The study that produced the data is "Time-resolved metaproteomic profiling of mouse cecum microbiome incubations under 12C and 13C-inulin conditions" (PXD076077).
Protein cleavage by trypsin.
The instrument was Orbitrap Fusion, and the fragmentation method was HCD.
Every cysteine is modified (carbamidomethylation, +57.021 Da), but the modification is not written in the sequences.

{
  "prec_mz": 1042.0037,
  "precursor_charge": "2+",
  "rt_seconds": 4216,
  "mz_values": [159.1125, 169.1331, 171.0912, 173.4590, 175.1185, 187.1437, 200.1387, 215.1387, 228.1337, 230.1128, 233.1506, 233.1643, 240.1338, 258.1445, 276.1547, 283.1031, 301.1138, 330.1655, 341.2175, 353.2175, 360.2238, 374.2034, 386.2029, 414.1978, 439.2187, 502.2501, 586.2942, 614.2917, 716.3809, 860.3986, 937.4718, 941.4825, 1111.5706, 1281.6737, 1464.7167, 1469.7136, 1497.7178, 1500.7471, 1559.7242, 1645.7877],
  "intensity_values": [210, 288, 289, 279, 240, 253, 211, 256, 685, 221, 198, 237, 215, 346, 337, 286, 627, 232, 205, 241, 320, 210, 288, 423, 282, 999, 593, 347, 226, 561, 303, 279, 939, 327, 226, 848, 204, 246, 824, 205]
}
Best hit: TDLFHPLEDGSTALFYEK, fairly confident, 90%
Modifications: none
Precursor mass error: -0.8 ppm
Intensity explained: 22%
Peak labels: 276.1547: y2; 439.2187: y3; 1469.7136: y13; 330.1655: b3; 614.2917: b5; 1497.7178: b14; 258.1445: y2-H2O; 586.2942: a5